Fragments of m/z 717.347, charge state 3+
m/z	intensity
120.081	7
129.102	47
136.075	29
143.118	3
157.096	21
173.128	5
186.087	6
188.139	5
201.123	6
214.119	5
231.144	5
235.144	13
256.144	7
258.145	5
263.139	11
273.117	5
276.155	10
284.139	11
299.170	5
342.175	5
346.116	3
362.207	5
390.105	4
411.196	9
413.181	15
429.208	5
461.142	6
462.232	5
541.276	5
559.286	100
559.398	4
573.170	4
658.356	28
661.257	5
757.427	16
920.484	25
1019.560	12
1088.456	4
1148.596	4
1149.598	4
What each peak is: y2 +EK 276.155; y3 +W 462.232; y4 +P 559.286; y5 +V 658.356; y6 +V 757.427; y7 +Y 920.484; y8 +V 1019.560; y9 +E 1148.596; b1 +(carb)-L 157.096; b2 +G 214.119; b3 +Q 342.175; b4 +S 429.208; y2-H2O 258.145; y4-H2O 541.276; b4-H2O 411.196; a1 129.102; SL-CO internal 173.128; GQ internal 186.087; SL internal 201.123; VY-CO internal 235.144; PW-CO internal 256.144; VY internal 263.139; GQS internal 273.117; PW internal 284.139; C(cam)NA internal 346.116; VYV internal 362.207; DC(cam)N internal 390.105; PWE internal 413.181; DC(cam)NA internal 461.142; Y immonium 136.075; y9 M+1 1149.598
Match: (carb)-LGQSLDC(cam)NAEVYVVPWEK
Est. probability: 90%
Also possible: none in contention
Formula: C95H144N24O31S
Calculated monoisotopic mass: 2149.0150 Da
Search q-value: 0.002
Observed mass: 2149.019 Da
Order taken from the database: L5-A9, E17-K18

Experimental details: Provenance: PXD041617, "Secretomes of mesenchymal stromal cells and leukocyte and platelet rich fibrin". Source organism: Homo sapiens. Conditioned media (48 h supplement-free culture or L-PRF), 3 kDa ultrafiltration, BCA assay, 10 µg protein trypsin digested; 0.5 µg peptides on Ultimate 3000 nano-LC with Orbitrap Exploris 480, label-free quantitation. Sample conditions: material: L-PRF conditioned medium; extract: conditioned medium, 3 kDa ultrafiltration. The proteins were cleaved with trypsin. Fragmentation mode: HCD.